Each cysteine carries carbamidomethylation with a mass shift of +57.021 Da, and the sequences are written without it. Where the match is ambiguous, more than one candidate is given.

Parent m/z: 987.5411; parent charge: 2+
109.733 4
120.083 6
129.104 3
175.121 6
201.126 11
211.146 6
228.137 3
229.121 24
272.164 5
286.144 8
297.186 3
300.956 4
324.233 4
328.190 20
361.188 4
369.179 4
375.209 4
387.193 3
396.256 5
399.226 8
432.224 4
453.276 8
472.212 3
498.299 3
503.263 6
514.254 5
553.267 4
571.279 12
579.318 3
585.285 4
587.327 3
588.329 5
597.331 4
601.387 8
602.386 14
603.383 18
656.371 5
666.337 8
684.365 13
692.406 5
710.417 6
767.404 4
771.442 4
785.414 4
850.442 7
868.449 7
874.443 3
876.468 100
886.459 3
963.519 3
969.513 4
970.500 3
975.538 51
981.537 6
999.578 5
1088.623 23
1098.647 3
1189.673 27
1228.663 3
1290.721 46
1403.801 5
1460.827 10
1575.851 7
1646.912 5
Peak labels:
ion	m/z
y1	175.121
a2	201.126
int PI	211.146
b2	229.121
int GLT	272.164
int VAD	286.144
b3	328.190
y3	361.188
int DGLT	387.193
b4	399.226
y4	432.224
y5	503.263
b5	514.254
b6-H2O	553.267
b6	571.279
a7	656.371
b7	684.365
b8-H2O	767.404
b8	785.414
b9-H2O	868.449
y8	876.468
b9	886.459
y9	975.538
b10-H2O	981.537
y10	1088.623
y11	1189.673
y12	1290.721
y13	1403.801
y14	1460.827
y15	1575.851
Assignment: DLVADGLTTLVPIYAAGER
Est. probability: 0.99
Elemental formula: C88H144N22O29 | Precursor mass error: +10.5 ppm | Share of listed intensity explained: 72% | Backbone bonds with an ion: 14 of 18 | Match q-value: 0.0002 | From protein: Global transcriptional regulator CodY (codY, A0AAW9K762) | Organism: Carnobacterium maltaromaticum | Observed mass: 1973.068 Da | Stretches of unproven order: D1-L2, P12-Y14, G17-E18

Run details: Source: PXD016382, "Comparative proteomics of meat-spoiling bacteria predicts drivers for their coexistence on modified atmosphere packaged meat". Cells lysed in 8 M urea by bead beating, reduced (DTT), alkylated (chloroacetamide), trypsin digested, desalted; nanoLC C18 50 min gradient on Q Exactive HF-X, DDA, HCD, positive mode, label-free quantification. Sample details: material: bacterial cells; medium: meat simulation medium; time: exponential growth phase. The digestion used trypsin. The fragmentation method was HCD, and the measurements were made on Q Exactive HF-X.